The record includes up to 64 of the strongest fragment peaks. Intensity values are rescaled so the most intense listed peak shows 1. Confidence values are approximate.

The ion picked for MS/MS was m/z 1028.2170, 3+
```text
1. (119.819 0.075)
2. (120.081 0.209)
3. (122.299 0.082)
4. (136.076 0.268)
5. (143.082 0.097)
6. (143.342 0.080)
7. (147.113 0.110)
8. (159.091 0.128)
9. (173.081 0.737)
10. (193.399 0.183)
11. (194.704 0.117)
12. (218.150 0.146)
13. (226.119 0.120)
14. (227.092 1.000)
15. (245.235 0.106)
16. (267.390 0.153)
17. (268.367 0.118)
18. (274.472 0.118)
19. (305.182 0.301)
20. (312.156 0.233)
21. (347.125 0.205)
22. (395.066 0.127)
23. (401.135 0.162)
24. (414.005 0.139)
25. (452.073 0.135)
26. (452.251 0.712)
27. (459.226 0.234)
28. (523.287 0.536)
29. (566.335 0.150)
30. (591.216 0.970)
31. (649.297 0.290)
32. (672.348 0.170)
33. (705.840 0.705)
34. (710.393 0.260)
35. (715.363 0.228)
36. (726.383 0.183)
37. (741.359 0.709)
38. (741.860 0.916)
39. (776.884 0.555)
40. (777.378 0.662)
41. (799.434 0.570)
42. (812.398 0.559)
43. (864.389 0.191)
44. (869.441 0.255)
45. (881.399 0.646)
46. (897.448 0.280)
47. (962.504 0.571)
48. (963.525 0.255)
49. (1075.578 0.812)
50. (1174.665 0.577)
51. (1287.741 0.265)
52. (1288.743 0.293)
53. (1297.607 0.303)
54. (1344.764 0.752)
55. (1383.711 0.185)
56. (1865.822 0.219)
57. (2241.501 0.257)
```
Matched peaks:
ion	m/z
y1 +K	147.11
y2 +A	218.15
y3 +S	305.18
y4 +F	452.25
y5 +A	523.29
y7 +YL	799.43
y8 +Y	962.50
y9 +I	1075.58
y10 +V	1174.67
y11 +L	1287.74
y12 +G	1344.76
immonium F	120.08
immonium Y	136.08
immonium W	159.09
y11 isotope	1288.74
Suggested sequence: [Acetyl]-TWNGPWVSTEVLAAAIGLVIYYLAFSAK - 0.90
Modifications: acetylation on the N-terminus
Theoretical neutral mass: 3081.6215 Da
Observed mass: 3081.629 Da

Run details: The sample derives from Homo sapiens. Ion dissociation was performed by HCD.